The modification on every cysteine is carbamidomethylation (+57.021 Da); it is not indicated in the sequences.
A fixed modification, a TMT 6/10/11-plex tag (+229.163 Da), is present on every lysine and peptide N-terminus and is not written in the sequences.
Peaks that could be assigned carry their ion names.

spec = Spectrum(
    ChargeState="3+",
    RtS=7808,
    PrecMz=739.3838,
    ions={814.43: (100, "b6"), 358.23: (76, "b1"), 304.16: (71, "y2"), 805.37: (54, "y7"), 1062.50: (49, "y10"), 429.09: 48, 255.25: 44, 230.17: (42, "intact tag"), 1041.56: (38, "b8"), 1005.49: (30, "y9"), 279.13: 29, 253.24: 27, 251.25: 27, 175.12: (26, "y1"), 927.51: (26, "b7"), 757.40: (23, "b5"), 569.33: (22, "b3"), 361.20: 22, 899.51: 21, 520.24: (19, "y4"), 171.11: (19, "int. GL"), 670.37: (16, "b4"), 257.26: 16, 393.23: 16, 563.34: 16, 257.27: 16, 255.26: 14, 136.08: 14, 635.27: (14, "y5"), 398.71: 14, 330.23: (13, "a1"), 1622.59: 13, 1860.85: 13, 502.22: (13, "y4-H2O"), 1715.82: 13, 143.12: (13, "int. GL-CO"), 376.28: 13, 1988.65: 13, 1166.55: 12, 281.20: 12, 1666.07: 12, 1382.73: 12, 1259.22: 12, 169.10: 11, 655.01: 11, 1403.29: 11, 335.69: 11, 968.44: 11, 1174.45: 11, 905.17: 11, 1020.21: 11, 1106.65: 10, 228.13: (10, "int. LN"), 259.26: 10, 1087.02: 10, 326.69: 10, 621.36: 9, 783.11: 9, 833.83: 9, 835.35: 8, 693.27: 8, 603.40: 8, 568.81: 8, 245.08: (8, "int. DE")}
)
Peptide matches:
#1 QPNTSGLNIGSLGLDTDER (99%)
Modifications: only the fixed ones
Elemental formula: C89[13C]4H155N26[15N]O35
Calculated monoisotopic mass: 2215.1283 Da
Mass error: +0.6 ppm
Matched intensity: 52%
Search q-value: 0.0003
Measured neutral mass: 2215.130 Da
Order taken from the database: P2-N3, S11-L12, G13-L14, T16-D17

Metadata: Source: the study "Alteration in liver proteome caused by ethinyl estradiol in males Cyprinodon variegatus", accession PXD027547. The sample derives from Cyprinodon variegatus. Recorded for this sample: run type: fraction series; material: liver; sex: male; TMT mix: 5 ethinyl estradiol 100 ng/L pools and 5 solvent control (DMSO) pools; time: 7 days exposure. For digestion, trypsin was used. Run on LTQ Orbitrap Elite.